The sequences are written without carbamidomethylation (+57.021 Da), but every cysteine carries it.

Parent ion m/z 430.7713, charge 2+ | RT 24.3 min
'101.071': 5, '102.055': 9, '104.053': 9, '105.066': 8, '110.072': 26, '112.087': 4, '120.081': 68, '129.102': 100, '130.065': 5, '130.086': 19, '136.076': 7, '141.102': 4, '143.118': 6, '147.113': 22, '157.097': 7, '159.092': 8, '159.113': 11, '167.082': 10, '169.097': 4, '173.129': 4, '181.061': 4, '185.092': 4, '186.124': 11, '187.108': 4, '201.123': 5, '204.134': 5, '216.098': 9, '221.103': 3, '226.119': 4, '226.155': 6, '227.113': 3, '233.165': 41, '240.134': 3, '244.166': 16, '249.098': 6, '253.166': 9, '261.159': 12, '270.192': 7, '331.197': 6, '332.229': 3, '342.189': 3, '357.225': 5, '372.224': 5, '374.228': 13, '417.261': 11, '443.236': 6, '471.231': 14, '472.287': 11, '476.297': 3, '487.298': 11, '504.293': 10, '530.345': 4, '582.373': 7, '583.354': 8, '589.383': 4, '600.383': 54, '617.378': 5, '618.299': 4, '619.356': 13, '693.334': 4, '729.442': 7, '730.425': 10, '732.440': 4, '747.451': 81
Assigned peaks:
* 112.087 = immonium R-NH3
* 120.081 = immonium F
* 129.102 = y1-H2O
* 130.086 = y1-NH3
* 147.113 = y1
* 157.097 = int(SP-CO)
* 167.082 = int(SP-H2O)
* 185.092 = int(SP)
* 226.155 = y2-H2O
* 233.165 = a2
* 244.166 = y2
* 261.159 = b2
* 270.192 = int(IR)
* 331.197 = y3
* 357.225 = int(IRS)
* 374.228 = y6^2
* 417.261 = int(FIR)
* 487.298 = y4
* 504.293 = int(FIRS)
* 530.345 = b4
* 582.373 = y5-H2O
* 583.354 = y5-NH3
* 589.383 = a5
* 600.383 = y5
* 617.378 = b5
* 729.442 = y6-H2O
* 730.425 = y6-NH3
* 747.451 = y6
Candidate sequences: {"IFIRSPK": "99%"}
Modified residues: none; Molecular formula: C41H69N11O9; Precursor mass error: +0.1 ppm; Matched intensity: 69%; Protein match: Unconventional myosin-Ia (Myo1a, O88329); Protein's organism: Mus musculus

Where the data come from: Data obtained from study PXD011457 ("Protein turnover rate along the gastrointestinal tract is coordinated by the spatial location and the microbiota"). The sample under study is from Mus musculus. Recorded for this sample: fraction: SAX fraction pH 11. Peptides were generated by digestion with trypsin. Spectra were acquired by HCD fragmentation.